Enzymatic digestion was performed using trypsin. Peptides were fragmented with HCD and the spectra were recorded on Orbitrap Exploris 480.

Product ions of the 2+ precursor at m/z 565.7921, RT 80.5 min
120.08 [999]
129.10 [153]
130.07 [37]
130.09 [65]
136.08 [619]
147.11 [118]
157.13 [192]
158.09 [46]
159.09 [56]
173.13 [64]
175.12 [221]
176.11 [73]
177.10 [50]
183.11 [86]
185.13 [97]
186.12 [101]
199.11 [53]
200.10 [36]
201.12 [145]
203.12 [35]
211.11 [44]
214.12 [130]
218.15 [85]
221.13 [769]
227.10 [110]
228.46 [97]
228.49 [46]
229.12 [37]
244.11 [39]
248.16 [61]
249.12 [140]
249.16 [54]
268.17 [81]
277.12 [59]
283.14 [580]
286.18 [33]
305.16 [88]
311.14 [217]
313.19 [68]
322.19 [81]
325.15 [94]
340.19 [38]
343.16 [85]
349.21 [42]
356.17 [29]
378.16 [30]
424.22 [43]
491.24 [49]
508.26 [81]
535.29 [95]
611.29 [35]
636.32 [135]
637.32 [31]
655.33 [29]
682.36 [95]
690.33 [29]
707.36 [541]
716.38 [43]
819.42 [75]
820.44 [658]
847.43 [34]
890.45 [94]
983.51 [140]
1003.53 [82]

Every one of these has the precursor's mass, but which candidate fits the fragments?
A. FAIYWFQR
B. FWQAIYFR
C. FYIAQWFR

FYIAQWFR, choice C. Matching the b and y ions to the spectrum gives 3 for A, 3 for B and 9 for C.

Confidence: 99%
Fragment annotation: {"immonium F": 120.08, "y6": 820.44, "immonium Y": 136.08, "a2": 283.14, "y5": 707.36, "y1": 175.12, "b2": 311.14, "internal-IA-CO": 157.13, "y7": 983.51, "y4": 636.32, "internal-IA": 185.13, "y2-NH3": 305.16, "y2": 322.19, "y3": 508.26, "internal-IAQ": 313.19, "immonium W": 159.09, "y3-NH3": 491.24, "y1-NH3": 158.09, "b3": 424.22, "internal-AQ": 200.10, "y5-NH3": 690.33}